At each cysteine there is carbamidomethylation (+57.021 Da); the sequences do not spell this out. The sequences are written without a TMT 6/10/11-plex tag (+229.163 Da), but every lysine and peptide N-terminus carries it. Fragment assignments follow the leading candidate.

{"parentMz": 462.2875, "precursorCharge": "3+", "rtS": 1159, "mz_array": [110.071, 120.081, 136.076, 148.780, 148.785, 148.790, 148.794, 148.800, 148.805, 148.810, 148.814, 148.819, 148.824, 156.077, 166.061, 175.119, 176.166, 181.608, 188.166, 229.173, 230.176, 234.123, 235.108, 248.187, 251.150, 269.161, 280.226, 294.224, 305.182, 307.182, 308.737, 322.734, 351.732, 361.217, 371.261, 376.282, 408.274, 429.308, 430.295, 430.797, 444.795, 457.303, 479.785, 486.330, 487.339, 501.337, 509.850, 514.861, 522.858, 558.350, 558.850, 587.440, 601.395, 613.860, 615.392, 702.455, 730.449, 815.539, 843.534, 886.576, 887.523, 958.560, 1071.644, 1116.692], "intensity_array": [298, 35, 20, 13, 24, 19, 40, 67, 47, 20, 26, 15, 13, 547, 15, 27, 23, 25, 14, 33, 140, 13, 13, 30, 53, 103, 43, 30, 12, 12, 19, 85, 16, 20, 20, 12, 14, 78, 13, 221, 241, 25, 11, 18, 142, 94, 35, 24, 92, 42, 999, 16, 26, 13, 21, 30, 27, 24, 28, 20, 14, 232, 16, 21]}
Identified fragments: 156.08 [y1]; 269.16 [y2]; 587.44 [b1]; 294.22 [b1^2]; 322.73 [b2^2]; 371.26 [b3^2]; 444.80 [b4^2]; 501.34 [b5^2]; 1116.69 [b6]; 558.85 [b6^2]; 615.39 [b7^2]; 110.07 [imm. H]; 120.08 [imm. F]
ID: KGPFIDLH 98%
Elemental formula: C60[13C]8H107N13[15N]2O15 | Protein: Small ribosomal subunit protein uS19 (rpsS, P0A7U5) | Observed mass: 1383.841 Da | Peptide ends: one end was not made by the enzyme | Order taken from the database: none

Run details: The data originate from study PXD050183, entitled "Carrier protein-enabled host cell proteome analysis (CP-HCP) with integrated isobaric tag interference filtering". Biological source: Escherichia coli. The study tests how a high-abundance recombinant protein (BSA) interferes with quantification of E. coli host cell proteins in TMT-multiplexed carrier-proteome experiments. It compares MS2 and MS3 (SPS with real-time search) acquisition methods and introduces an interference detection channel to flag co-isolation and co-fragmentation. Sample details: strain: DH5-alpha; material: cell lysate digest; medium: LB broth. Proteins were cut into peptides with trypsin. Instrument used: Orbitrap Fusion. Fragmentation used: HCD.